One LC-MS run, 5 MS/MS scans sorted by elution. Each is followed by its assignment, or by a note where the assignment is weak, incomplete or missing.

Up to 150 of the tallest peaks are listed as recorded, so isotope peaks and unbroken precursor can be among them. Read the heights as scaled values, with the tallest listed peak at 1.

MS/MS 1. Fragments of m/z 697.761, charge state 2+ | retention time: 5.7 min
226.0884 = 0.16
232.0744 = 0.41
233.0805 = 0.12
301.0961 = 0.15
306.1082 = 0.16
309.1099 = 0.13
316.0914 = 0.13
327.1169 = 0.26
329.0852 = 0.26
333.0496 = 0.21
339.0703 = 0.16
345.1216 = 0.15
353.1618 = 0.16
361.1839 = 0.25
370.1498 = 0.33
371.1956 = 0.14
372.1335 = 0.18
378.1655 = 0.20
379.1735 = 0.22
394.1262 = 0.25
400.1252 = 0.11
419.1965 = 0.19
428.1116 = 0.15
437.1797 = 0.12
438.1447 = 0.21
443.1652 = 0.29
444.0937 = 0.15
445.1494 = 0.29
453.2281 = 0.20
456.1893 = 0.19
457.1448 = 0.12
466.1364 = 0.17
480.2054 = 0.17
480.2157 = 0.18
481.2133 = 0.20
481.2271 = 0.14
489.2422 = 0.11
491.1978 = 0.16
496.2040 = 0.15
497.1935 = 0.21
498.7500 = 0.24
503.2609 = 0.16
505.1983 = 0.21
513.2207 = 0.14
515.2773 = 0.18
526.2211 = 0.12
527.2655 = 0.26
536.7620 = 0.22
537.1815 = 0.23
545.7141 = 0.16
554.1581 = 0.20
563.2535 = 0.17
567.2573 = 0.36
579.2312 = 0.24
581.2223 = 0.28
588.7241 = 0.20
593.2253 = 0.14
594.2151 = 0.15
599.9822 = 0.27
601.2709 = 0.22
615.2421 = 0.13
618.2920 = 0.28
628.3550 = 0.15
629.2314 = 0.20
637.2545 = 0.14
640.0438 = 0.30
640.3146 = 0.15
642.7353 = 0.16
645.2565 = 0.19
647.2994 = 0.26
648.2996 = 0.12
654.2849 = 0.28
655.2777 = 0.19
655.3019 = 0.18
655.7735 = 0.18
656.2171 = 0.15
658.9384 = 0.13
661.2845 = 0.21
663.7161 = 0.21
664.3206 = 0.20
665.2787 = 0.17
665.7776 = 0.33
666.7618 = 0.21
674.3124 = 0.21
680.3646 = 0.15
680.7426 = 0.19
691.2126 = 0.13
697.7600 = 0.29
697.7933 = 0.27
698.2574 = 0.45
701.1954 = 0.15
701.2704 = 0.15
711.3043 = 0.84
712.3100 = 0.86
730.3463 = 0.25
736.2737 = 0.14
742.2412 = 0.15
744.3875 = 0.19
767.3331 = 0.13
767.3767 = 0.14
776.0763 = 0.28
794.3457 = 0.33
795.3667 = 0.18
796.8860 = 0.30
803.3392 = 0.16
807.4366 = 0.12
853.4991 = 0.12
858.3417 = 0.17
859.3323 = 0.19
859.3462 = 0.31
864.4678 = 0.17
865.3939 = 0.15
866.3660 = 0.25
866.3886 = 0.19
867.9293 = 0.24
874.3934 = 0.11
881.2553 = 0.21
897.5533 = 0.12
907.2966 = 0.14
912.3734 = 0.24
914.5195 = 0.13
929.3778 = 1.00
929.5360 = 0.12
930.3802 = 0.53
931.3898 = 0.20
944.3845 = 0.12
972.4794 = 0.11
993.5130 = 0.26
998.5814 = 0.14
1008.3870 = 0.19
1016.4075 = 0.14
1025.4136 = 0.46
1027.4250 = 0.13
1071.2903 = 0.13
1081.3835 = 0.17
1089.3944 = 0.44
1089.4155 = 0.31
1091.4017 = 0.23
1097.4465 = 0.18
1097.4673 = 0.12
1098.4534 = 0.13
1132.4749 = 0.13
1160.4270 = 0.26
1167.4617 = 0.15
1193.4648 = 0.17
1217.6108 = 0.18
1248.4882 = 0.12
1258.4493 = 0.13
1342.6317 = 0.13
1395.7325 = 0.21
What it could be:
- MSAC[Carbamidomethyl]AM[Dioxidation]GSSTM[Oxidation]GR (less likely, 10%)
- M[Oxidation]SAC[Carbamidomethyl]AMGSSTM[Dioxidation]GR (less likely, 10%)
- M[Oxidation]SAC[Carbamidomethyl]AM[Dioxidation]GSSTMGR (less likely, 10%)
The doubt is over which residue is modified.
Neutral mass: 1393.507 Da
Peak assignments for the leading candidate: 379.1735 (y3) | 480.2157 (y4) | 567.2573 (y5) | 588.7241 (y11(2+)) | 637.2545 (y6-NH3) | 654.2849 (y6) | 697.7600 (precursor(2+)) | 698.2574 (precursor(2+) M+1) | 711.3043 (y7)

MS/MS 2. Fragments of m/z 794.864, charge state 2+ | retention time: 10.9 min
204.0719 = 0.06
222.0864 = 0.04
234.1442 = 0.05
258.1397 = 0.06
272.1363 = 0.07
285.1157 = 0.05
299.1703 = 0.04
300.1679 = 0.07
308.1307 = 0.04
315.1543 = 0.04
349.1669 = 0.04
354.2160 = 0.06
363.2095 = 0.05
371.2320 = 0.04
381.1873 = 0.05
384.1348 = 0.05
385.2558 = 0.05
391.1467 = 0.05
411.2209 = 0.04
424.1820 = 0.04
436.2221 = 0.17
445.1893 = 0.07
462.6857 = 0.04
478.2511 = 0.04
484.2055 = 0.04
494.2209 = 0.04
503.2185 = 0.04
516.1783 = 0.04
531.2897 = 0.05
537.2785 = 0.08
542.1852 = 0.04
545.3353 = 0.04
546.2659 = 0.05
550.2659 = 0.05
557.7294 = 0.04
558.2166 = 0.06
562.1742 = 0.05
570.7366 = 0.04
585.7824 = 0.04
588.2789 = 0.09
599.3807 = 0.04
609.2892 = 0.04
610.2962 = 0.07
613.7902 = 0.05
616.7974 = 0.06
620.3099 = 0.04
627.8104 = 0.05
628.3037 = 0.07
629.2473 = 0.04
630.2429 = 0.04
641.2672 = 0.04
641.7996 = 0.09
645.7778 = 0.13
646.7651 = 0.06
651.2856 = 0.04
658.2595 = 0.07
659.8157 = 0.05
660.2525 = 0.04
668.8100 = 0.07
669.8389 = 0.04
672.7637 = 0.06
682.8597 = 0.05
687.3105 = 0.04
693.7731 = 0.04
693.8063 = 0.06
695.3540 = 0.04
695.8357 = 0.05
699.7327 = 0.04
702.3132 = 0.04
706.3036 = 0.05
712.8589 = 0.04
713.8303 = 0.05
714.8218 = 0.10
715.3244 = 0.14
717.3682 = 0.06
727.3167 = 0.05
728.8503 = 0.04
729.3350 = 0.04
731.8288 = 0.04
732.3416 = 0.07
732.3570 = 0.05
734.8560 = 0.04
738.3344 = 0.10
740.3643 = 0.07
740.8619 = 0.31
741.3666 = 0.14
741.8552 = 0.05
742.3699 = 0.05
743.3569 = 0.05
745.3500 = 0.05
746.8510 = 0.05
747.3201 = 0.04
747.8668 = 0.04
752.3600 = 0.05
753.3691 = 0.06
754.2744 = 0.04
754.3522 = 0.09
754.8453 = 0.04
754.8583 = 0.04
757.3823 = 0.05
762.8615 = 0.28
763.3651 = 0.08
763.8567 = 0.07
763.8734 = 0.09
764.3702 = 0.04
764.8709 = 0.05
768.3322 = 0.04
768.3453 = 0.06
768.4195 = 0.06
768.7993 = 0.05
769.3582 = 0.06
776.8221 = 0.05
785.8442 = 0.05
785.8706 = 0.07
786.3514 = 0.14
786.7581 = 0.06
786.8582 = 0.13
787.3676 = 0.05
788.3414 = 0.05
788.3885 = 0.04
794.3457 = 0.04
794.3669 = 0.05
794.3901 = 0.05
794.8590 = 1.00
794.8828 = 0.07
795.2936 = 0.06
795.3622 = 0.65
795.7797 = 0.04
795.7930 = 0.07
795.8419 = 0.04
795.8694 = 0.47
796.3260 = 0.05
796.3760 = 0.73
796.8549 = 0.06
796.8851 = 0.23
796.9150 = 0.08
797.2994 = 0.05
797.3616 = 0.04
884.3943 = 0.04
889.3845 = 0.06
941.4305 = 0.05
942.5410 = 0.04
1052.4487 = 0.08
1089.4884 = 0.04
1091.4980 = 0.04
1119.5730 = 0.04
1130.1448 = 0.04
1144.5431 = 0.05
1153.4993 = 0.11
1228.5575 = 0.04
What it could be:
- NAIHTYTQAGSHM[Oxidation]AA (almost certain, 98%)
Chemical formula: C66H101N21O23S | Calculated mass: 1587.7100 Da | Bond coverage: 9 of 14 | Neutral mass: 1587.713 Da | Order not shown by the fragments: N1-A2, Q8-S11
Peak assignments: 299.1703 (b3) | 308.1307 (y3) | 381.1873 (y4-CH4SO) | 436.2221 (b4) | 445.1893 (y4) | 537.2785 (b5) | 645.7778 (y12(2+)) | 693.8063 (y13-NH3(2+)) | 702.3132 (y13(2+)) | 706.3036 (b13-NH3(2+)) | 714.8218 (b13(2+)) | 715.3244 (b13(2+) M+1) | 728.8503 (y14-H2O(2+)) | 729.3350 (y14-NH3(2+)) | 762.8615 (precursor-CH4SO(2+)) | 763.3651 (precursor-CH4SO(2+) M+1) | 763.8734 (precursor-CH4SO(2+) M+2) | 764.3702 (precursor-CH4SO(2+) M+3) | 785.8442 (precursor-H2O(2+)) | 786.3514 (precursor-NH3(2+)) | 786.8582 (precursor-NH3(2+) M+1) | 788.3414 (y8) | 794.8590 (precursor(2+)) | 795.3622 (precursor(2+) M+1) | 889.3845 (y9) | 1052.4487 (y10) | 1144.5431 (b11) | 1153.4993 (y11)

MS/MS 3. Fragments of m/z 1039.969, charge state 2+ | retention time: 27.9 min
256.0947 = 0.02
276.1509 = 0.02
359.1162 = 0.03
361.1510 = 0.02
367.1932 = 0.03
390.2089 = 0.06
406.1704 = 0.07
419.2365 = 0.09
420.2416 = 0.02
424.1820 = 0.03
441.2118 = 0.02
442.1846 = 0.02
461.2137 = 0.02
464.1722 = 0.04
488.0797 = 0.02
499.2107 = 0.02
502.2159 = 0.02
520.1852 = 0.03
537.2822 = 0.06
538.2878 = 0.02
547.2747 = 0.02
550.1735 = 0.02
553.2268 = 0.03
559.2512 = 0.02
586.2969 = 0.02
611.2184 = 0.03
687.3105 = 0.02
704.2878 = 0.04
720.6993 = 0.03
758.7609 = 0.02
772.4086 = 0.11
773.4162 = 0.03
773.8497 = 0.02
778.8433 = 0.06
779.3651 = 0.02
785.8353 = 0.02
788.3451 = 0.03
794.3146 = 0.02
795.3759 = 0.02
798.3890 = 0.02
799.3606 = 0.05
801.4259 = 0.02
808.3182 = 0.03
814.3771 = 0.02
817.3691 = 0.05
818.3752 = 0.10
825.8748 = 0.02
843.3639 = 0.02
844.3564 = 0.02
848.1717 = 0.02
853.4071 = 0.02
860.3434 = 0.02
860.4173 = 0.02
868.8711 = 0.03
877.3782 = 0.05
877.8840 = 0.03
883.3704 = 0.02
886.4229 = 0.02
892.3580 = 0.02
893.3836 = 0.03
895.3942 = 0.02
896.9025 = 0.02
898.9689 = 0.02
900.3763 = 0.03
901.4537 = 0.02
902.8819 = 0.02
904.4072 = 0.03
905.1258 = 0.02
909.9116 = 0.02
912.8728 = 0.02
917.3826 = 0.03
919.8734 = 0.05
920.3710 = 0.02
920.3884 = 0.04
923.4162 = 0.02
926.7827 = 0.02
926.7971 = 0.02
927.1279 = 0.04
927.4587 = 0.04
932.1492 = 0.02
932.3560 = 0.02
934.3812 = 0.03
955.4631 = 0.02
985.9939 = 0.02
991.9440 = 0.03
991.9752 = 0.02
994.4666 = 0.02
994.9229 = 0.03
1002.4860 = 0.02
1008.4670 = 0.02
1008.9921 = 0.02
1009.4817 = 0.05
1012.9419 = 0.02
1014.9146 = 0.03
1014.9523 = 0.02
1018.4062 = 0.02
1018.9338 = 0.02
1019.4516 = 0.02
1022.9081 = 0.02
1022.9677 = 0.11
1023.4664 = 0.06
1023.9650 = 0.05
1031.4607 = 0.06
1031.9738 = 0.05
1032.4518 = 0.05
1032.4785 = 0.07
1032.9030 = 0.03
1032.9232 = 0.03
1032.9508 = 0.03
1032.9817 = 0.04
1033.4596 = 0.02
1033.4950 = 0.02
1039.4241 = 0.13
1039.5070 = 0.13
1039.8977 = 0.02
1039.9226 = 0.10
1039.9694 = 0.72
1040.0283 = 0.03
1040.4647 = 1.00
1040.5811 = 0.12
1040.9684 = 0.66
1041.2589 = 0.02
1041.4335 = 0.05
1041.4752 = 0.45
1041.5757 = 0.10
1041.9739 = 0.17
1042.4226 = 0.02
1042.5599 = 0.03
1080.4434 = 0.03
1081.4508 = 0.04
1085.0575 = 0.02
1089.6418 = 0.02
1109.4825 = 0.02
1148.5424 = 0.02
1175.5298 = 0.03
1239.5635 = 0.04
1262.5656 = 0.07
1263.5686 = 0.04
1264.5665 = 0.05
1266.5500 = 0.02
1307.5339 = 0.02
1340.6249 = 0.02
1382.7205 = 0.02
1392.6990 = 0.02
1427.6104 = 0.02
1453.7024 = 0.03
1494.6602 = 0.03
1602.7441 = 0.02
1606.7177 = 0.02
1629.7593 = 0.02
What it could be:
- PAADSFDISC[Carbamidomethyl]NEPGAQPFR (more likely than not, 75%)
Neutral mass: 2077.923 Da
Peak assignments: 361.1510 (internal-ISC[Carbamidomethyl]) | 419.2365 (y3) | 420.2416 (y3 M+1) | 424.1820 (b5-H2O) | 442.1846 (b5) | 704.2878 (b7) | 772.4086 (y7) | 773.4162 (y7 M+1) | 799.3606 (b8-H2O) | 817.3691 (b8) | 901.4537 (y8) | 904.4072 (b9) | 920.3884 (y16(2+)) | 1031.4607 (precursor-NH3(2+)) | 1039.9694 (precursor(2+)) | 1040.4647 (precursor(2+) M+1) | 1040.9684 (precursor(2+) M+2) | 1041.4752 (precursor(2+) M+3) | 1175.5298 (y10) | 1262.5656 (y11) | 1263.5686 (y11 M+1) | 1264.5665 (y11 M+2) | 1307.5339 (b12)

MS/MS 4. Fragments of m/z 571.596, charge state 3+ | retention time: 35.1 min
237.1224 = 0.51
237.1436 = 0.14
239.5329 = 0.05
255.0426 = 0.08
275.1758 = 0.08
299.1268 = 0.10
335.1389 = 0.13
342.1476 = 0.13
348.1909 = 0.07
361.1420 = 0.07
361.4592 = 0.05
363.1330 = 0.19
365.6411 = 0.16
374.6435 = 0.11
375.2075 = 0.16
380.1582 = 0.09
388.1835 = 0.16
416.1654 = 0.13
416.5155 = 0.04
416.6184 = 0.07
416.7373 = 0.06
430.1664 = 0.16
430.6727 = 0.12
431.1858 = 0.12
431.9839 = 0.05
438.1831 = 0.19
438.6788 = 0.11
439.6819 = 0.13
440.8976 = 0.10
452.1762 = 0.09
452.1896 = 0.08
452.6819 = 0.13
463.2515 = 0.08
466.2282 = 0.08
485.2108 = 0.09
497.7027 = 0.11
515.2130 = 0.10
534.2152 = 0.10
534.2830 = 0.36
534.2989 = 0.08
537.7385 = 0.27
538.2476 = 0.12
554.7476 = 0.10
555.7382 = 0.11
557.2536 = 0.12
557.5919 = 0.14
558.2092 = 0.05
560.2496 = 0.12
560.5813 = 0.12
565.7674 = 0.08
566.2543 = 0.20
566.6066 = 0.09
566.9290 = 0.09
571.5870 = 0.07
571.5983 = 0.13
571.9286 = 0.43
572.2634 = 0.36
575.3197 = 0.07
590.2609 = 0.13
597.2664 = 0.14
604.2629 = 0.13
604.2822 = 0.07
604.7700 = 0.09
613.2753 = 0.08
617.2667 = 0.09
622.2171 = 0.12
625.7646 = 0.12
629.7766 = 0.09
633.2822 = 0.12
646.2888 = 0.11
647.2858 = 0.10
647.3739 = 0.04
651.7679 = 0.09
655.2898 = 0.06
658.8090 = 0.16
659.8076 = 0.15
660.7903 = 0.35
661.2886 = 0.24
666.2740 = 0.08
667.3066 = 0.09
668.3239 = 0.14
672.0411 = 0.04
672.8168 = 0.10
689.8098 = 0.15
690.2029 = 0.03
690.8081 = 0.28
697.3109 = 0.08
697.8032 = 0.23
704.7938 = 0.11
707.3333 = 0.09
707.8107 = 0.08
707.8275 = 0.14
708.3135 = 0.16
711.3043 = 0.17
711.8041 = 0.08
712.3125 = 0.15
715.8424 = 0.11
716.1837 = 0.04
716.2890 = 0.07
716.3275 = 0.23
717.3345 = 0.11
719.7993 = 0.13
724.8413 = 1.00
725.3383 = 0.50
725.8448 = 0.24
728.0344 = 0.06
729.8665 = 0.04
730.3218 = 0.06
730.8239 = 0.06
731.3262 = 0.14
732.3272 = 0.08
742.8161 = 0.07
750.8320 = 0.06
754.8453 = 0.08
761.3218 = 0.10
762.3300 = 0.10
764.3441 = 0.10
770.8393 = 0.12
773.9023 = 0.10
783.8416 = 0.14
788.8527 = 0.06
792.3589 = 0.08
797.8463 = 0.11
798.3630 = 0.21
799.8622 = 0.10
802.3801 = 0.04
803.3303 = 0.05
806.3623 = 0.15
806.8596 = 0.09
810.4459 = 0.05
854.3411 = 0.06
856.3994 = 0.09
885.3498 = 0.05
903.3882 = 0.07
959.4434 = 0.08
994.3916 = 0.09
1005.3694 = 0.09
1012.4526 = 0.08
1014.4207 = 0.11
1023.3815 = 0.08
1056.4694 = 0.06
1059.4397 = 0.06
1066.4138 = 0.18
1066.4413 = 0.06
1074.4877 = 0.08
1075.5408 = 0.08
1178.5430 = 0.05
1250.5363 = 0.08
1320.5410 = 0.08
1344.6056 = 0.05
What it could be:
- TYNFLPEYLASTQK with a calcium ion in place of two protons (+37.947 Da); the site is not settled (highly likely, 90%)
Neutral mass: 1711.766 Da
Peak assignments: 237.1224 (a2) | 275.1758 (y2) | 348.1909 (internal-YLA) | 388.1835 (internal-ASTQ) | 463.2515 (y4) | 534.2830 (y5) | 537.7385 (y9(2+)) | 571.5983 (precursor(3+)) | 647.3739 (y6) | 658.8090 (y11-H2O(2+)) | 715.8424 (y12-H2O(2+)) | 716.3275 (y12-NH3(2+)) | 724.8413 (y12(2+)) | 725.3383 (y12(2+) M+1) | 725.8448 (y12(2+) M+2) | 797.8463 (y13-NH3(2+)) | 806.3623 (y13(2+)) | 806.8596 (y13(2+) M+1) | 810.4459 (y7) | 885.3498 (b7-H2O) | 1056.4694 (y9-H2O) | 1066.4138 (b8) | 1074.4877 (y9) | 1250.5363 (b10) | 1320.5410 (b11-NH3)

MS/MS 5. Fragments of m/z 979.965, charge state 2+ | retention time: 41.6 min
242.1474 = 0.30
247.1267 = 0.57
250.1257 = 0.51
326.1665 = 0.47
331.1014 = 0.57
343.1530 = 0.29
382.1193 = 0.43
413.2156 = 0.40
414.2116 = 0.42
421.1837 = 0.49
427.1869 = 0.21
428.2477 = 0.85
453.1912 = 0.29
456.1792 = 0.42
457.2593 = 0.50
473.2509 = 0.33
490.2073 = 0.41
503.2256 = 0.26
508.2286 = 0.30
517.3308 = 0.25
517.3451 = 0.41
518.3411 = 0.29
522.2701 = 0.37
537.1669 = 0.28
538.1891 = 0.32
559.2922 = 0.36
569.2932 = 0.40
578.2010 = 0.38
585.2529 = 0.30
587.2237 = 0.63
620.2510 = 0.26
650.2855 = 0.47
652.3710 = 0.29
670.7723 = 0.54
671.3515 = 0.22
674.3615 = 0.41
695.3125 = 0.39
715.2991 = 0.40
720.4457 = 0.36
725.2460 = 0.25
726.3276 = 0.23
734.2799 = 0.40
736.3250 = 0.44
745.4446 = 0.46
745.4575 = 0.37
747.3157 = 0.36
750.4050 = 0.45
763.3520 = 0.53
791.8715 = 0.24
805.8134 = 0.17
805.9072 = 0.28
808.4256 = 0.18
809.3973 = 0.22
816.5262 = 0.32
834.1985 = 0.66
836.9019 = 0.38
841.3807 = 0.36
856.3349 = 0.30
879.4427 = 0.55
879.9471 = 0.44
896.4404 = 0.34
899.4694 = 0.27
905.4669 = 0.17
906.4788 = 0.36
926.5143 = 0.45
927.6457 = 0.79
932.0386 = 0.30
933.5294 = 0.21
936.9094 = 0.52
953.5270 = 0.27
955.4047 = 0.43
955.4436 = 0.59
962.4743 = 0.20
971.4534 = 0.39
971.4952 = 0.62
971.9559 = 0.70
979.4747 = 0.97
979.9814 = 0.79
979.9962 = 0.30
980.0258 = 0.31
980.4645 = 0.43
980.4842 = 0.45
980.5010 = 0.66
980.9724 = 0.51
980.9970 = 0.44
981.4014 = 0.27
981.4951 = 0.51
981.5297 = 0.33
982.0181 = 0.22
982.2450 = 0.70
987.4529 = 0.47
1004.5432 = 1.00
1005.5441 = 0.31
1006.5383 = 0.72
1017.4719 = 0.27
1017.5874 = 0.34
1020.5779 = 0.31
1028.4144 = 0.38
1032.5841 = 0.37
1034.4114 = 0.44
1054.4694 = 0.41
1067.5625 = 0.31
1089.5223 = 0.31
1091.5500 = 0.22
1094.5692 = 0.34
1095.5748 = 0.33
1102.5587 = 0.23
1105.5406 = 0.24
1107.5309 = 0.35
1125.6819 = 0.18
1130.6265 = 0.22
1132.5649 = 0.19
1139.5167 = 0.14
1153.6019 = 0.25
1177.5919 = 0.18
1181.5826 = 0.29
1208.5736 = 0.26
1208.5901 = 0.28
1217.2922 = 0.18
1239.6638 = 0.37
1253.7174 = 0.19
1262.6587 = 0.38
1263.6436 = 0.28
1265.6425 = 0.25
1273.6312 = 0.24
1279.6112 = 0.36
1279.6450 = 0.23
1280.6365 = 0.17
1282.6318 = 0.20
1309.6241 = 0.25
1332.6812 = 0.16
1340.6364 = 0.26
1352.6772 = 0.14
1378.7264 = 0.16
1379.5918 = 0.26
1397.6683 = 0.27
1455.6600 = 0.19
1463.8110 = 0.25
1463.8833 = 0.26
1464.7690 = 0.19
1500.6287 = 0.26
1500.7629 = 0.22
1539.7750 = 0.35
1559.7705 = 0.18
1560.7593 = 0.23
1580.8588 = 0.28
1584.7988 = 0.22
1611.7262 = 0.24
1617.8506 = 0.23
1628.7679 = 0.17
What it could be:
- TSC[Carbamidomethyl]FLSC[Carbamidomethyl]VVC[Carbamidomethyl]VEGIVTK (less likely, 35%)
Neutral mass: 1957.915 Da
Peak assignments: 517.3308 (y5) | 745.4446 (y7) | 805.9072 (y14(2+)) | 856.3349 (b7) | 905.4669 (y8) | 955.4047 (b8) | 971.4534 (precursor-NH3(2+)) | 971.9559 (precursor-NH3(2+) M+1) | 1004.5432 (y9) | 1005.5441 (y9 M+1) | 1054.4694 (b9) | 1263.6436 (y11)

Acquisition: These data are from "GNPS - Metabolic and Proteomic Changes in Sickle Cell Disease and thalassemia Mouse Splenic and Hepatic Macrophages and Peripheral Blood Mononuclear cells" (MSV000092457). The sample is from Mus musculus. Conditions of this sample: material: spleen macrophages; health: beta-thalassemia; genotype: Hbbth3/+ (heterozygous beta1/beta2 globin deletion). Digestion was done with trypsin. Instrument used: timsTOF Pro 2.